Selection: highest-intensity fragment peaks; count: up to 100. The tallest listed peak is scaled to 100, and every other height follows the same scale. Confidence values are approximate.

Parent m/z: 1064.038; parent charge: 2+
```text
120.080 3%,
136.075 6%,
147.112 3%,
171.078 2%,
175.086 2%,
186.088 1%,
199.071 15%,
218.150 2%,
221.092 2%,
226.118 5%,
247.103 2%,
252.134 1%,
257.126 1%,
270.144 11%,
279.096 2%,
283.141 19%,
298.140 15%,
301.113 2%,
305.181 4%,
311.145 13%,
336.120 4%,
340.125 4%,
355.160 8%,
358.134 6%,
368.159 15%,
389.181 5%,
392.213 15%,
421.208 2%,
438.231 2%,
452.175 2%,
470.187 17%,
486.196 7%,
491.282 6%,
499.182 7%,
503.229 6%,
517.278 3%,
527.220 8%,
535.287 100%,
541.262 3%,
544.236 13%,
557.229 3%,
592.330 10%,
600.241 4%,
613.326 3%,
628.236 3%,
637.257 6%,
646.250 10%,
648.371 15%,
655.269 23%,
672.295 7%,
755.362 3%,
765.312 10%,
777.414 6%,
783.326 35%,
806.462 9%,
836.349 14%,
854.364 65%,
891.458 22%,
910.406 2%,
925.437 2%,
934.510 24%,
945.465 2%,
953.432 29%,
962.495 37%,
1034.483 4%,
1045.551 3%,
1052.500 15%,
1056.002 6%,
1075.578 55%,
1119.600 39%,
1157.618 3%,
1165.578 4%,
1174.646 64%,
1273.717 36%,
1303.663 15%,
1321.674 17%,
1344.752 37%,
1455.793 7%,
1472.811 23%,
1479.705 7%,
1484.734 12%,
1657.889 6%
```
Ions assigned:
- 147.112: y1+ +K
- 438.231: y3+ +QY
- 535.287: y4+ +P
- 648.371: y5+ +L
- 777.414: y6+ +E
- 891.458: y7+ +N
- 962.495: y8+ +A
- 1075.578: y9+ +L
- 1174.646: y10+ +V
- 1273.717: y11+ +V
- 1344.752: y12+ +A
- 1472.811: y13+ +Q
- 1657.889: y15+ +GQ
- 199.071: b2+ +[Delta:H(2)C(2)]-DG
- 298.140: b3+ +V
- 355.160: b4+ +G
- 470.187: b5+ +D
- 655.269: b7+ +GQ
- 783.326: b8+ +Q
- 854.364: b9+ +A
- 953.432: b10+ +V
- 1052.500: b11+ +V
- 1165.578: b12+ +L
- 1479.705: b15+ +ANE
- 421.208: y3-NH3+
- 517.278: y4-H2O+
- 945.465: y8-NH3+
- 1157.618: y10-NH3+
- 1455.793: y13-NH3+
- 452.175: b5-H2O+
- 637.257: b7-H2O+
- 765.312: b8-H2O+
- 836.349: b9-H2O+
- 1034.483: b11-H2O+
- 171.078: a2+
- 270.144: a3+
- 925.437: a10+
- 186.088: GQ internal
- 226.118: PQ internal
- 257.126: QQ internal
- 301.113: DGQ internal
- 358.134: GDGQ internal
- 389.181: PQY internal
- 136.075: Imm-Y
Best match: [Delta:H(2)C(2)]-DGVGDGQQAVVLANELPQYK
Confidence in the match: more likely than not
Other candidates: nothing close
Observed mass: 2126.061 Da

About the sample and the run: The sample was obtained from Paramecium triaurelia. The sample: strain: 51; material: whole cells; time: about 1.5 h before onset of autogamy; extract: anti-FLAG immunoprecipitation. Digest: trypsin. The peptides were measured on LTQ Orbitrap Elite.